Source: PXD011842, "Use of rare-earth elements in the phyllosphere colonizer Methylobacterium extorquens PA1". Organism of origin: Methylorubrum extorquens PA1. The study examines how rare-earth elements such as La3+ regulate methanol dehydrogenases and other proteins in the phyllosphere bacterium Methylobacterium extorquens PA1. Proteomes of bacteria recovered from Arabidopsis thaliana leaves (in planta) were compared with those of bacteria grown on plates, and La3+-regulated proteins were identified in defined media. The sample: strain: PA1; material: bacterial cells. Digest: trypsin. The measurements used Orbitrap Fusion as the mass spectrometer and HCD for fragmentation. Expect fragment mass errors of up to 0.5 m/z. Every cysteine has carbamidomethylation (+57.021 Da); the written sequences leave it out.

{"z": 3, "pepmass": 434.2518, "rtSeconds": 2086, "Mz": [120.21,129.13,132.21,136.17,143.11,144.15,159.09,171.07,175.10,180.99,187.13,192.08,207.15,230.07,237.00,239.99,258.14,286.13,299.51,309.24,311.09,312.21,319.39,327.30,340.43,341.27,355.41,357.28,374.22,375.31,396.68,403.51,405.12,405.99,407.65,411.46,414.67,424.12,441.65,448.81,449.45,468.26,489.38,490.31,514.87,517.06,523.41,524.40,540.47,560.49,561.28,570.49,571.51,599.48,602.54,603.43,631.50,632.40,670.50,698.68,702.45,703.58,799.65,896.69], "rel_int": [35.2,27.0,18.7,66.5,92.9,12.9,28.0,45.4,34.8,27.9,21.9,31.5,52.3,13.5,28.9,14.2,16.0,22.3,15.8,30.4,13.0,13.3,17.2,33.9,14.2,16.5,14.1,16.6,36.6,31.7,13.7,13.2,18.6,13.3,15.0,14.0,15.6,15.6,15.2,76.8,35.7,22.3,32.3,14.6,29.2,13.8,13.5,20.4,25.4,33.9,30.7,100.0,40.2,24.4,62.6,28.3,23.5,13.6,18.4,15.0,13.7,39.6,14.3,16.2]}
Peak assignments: 175.10 -> y1 | 374.22 -> y3 | 570.49 -> y5 | 448.81 -> y8(2+) | 171.07 -> b2 | 258.14 -> b3 | 405.12 -> b4 | 414.67 -> b8(2+) | 143.11 -> a2 | 230.07 -> a3 | 286.13 -> y2-NH3 or y5(2+) | 357.28 -> b7-H2O(2+) or y3-NH3 | 120.21 -> Imm-F | 571.51 -> y5+i
Peptide: AVSFPTQPVAKR
Confidence: secure
Modifications: none | Mass error: +2.8 ppm | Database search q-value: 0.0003